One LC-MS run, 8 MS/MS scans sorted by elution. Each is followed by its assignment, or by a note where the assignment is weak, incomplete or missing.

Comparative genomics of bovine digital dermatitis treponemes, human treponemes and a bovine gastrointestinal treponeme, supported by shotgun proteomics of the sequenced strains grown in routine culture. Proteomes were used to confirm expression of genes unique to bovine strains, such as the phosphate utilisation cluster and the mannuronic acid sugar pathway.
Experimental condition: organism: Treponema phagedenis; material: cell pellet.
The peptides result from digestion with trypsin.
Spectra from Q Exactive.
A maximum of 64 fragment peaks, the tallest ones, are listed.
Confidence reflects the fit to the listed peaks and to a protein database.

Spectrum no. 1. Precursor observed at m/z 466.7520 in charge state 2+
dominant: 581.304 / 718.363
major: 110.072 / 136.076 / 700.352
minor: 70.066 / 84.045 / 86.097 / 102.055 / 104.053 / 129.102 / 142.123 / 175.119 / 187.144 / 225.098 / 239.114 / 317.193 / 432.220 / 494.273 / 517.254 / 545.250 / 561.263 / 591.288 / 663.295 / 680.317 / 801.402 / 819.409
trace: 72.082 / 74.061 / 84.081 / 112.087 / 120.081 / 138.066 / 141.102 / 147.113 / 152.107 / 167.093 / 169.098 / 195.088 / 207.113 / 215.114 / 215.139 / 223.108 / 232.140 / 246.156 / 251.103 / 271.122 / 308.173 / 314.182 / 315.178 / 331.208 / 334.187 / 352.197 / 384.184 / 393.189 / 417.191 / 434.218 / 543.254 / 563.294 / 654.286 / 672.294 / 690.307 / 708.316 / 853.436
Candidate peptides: {"LTHSYVGR": "99%"}
Chemical formula: C41H65N13O12
Intensity explained: 69%
Residues whose order the peaks leave open: none
Ions assigned:
72.082 Imm-V
74.061 Imm-T
86.097 Imm-L/I
110.072 Imm-H
112.087 Imm-R-NH3
136.076 Imm-Y
175.119 y1
187.144 a2
215.114 y2-NH3
215.139 b2
223.108 internal SY-CO
225.098 internal HS
232.140 y2
239.114 internal TH
251.103 internal SY
314.182 y3-NH3
331.208 y3
334.187 b3-H2O
352.197 b3
494.273 y4
563.294 y5-H2O
581.304 y5
700.352 y6-H2O
718.363 y6
801.402 y7-H2O
819.409 y7

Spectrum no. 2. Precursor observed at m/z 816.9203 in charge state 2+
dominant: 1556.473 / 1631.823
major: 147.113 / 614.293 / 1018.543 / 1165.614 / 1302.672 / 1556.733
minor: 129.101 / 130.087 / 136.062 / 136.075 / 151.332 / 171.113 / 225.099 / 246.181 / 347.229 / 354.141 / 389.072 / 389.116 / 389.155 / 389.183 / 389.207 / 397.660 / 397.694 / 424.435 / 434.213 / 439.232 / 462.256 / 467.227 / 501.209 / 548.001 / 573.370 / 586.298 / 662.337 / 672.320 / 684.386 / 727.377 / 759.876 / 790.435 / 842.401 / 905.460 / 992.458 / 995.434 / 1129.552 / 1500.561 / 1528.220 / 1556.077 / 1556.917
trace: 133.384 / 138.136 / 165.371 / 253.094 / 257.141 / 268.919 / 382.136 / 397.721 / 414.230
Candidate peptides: {"ITDHFIDKAEDTVK picked at isotope +1": "99%"}
Chemical formula: C72H114N18O25
Intensity explained: 56%
Residues whose order the peaks leave open: T2-D3, A9-E10
Ions assigned:
129.101 y1-H2O
130.087 y1-NH3
147.113 y1
246.181 y2
347.229 y3
354.141 internal TDH
439.232 a4
462.256 y4
467.227 b4
501.209 internal TDHF
586.298 a5
614.293 b5
662.337 y6
727.377 b6
759.876 y13^2+
790.435 y7
842.401 b7
905.460 y8
1018.543 y9
1165.614 y10
1302.672 y11
1631.823 prec

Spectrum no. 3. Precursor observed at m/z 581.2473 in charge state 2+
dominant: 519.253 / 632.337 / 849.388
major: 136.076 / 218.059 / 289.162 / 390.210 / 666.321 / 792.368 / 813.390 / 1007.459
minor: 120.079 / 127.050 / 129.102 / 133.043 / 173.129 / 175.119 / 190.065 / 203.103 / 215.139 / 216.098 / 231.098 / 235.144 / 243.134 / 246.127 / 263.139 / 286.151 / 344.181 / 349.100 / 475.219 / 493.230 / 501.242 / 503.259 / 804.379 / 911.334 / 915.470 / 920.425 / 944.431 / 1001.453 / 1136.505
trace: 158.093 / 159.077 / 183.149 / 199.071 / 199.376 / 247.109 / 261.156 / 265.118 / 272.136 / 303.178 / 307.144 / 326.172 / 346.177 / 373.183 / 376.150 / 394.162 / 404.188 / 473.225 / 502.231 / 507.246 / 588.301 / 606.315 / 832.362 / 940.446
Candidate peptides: {"C[+57.0215]GMFYVN[+0.9840]NR": "98%"}
Chemical formula: C49H72N14O15S2
Intensity explained: 33%
Residues whose order the peaks leave open: none
Ions assigned:
120.079 Imm-F
133.043 a1
136.076 Imm-Y
158.093 y1-NH3
175.119 y1
190.065 a2
218.059 b2
272.136 y2-NH3
289.162 y2
349.100 b3
404.188 y3
503.259 y4
666.321 y5
813.390 y6
944.431 y7
1001.453 y8

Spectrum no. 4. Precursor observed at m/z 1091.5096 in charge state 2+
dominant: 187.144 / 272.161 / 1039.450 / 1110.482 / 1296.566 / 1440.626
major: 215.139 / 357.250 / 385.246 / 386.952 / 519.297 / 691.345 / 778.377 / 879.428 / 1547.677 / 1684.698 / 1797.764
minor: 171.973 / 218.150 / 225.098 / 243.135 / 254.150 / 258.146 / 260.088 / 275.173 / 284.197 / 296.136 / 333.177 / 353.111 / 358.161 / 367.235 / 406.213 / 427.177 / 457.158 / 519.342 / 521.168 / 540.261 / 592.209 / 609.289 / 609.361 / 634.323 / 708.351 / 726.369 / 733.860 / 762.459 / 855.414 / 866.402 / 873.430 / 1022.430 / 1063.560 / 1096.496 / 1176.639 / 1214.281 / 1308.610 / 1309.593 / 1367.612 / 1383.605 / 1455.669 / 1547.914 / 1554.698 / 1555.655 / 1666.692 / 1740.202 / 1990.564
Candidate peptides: {"HSAMLSVFPDEDFSATLDAK picked at isotope +1": "90%"}
Chemical formula: C96H145N23O33S
Intensity explained: 9%
Residues whose order the peaks leave open: H1-S2, S6-V7, P9-L17, A19-K20
Ions assigned:
218.150 y2
225.098 b2
296.136 b3
333.177 y3
427.177 b4
540.261 b5
708.351 b7-H2O
855.414 b8-H2O
873.430 b8
1308.610 y12
1455.669 y13

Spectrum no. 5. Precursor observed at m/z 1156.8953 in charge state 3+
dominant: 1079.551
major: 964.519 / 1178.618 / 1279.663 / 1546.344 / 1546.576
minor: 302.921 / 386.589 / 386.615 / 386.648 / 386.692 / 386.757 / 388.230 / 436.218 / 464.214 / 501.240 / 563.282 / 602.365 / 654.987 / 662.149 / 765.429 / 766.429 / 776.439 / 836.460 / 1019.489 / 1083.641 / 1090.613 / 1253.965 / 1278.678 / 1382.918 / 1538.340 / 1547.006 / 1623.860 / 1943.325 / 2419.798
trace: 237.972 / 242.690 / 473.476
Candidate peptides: {"GGSYVVSVNNTDYNVTSSGSSITVN[+0.9840]GAAYTINVR picked at isotope +1": "90%"}
Chemical formula: C147H231N41O56
Intensity explained: 55%
Residues whose order the peaks leave open: G1-V5, S7-I22, G26-A27, T30-I31, N32-R34
Ions assigned:
388.230 y3
436.218 a5
464.214 b5
563.282 b6
602.365 y5
765.429 y6
766.429 y6 isotope
836.460 y7
964.519 y9
1079.551 y10
1178.618 y11
1279.663 y12

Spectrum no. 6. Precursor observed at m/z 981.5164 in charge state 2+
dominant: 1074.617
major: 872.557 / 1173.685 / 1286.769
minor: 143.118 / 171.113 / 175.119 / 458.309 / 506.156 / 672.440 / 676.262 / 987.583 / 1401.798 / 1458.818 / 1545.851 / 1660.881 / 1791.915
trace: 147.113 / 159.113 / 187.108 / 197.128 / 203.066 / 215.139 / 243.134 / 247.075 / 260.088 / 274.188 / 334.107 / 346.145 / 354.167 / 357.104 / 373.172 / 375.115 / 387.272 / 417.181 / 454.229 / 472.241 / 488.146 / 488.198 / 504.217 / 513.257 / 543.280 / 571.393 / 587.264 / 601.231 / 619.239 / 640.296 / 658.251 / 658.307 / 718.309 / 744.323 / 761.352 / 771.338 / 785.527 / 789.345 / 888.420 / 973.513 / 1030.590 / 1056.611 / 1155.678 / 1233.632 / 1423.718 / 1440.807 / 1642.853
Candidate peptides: {"AVM[+15.9949]DS[+27.9949]GALVSDSLTIALVR": "80%", "[+27.9949]-AVM[+15.9949]DSGALVSDSLTIALVR": "5%"}
Ions assigned for the leading candidate:
143.118 a2
159.113 internal VS-CO
171.113 b2
175.119 y1
187.108 internal VS
197.128 internal LT-H2O
203.066 internal SD
215.139 internal LT
274.188 y2
387.272 y3
458.309 y4
571.393 y5
658.251 b7-H2O
672.440 y6
676.262 b7
761.352 a8
771.338 b8-H2O
785.527 y7
789.345 b8
872.557 y8
888.420 b9
987.583 y9
1056.611 y10-H2O
1074.617 y10
1155.678 y11-H2O
1173.685 y11
1286.769 y12
1791.915 y17

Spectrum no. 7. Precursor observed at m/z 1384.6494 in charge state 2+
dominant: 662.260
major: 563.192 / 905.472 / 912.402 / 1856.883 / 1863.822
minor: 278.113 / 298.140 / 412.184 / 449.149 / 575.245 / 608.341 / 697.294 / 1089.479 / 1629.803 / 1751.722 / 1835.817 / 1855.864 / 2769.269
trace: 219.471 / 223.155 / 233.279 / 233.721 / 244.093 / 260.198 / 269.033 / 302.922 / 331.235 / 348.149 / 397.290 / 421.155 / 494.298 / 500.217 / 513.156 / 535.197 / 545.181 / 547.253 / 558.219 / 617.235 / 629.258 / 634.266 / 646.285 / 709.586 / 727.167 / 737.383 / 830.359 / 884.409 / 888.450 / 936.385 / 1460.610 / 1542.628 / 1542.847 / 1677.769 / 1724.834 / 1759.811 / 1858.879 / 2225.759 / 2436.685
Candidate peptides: {"MN[-17.0265]GYNVLHPMGFDSFGLPAENYAIK": "35%"}
Ions assigned:
244.093 internal EN
260.198 y2
278.113 internal YN
298.140 internal PAE
331.235 y3
412.184 internal PAEN
421.155 a4
449.149 b4
494.298 y4
535.197 a5
545.181 b5-H2O
563.192 b5
575.245 internal PAENY
608.341 y5
634.266 a6
646.285 internal PAENYA
662.260 b6
737.383 y6
884.409 a8
888.450 y8-NH3
905.472 y8
912.402 b8
1835.817 a17
1856.883 y17
1863.822 b17

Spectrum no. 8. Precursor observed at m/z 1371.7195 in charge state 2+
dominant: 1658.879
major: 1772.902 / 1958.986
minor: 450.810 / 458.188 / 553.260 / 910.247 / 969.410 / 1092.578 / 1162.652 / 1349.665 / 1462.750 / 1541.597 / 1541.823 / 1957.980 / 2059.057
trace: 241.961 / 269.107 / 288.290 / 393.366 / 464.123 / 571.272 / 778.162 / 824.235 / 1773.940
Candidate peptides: {"GLN[+0.9840]GDLLVWNPVLQESLELSSMGIR picked at isotope +1": "90%"}
Chemical formula: C121H197N31O39S
Intensity explained: 69%
Residues whose order the peaks leave open: G1-D5, L7-V8, P11-V12, Q14-E15, S16-R25
Ions assigned:
458.188 b5
553.260 b6-H2O
571.272 b6
1092.578 y10
1349.665 y12
1462.750 y13
1658.879 y15
1772.902 y16
1958.986 y17